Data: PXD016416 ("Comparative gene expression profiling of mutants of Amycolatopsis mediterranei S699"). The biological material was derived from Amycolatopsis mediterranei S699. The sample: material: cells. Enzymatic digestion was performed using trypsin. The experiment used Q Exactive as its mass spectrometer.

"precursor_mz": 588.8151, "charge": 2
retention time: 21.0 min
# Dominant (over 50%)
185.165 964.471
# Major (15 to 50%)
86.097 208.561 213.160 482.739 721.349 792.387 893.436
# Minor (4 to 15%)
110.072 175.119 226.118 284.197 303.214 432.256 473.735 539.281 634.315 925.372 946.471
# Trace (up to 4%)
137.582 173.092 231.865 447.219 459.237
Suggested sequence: VIATASSDEKR
Confidence in the match: firm, 99%
Alternatives: none in contention
Calculated monoisotopic mass: 1175.6146 Da
Precursor mass error: +0.9 ppm
Share of listed intensity explained: 89%
Protein: NADPH:quinone reductase and related Zn-dependent oxidoreductase (RAM_42405, A0A9R0UDM6)
Protein positions: 155-165
Measured neutral mass: 1175.616 Da
Order taken from the database: S7-D8
Fragment ions: 86.097: imm L/I, 173.092: int(AT), 175.119: y(1), 185.165: a(2), 213.160: b(2), 284.197: b(3), 303.214: y(2), 432.256: y(3), 447.219: y(8)++, 473.735: y(9)-H2O++, 482.739: y(9)++, 539.281: y(10)++, 634.315: y(5), 721.349: y(6), 792.387: y(7), 893.436: y(8), 964.471: y(9)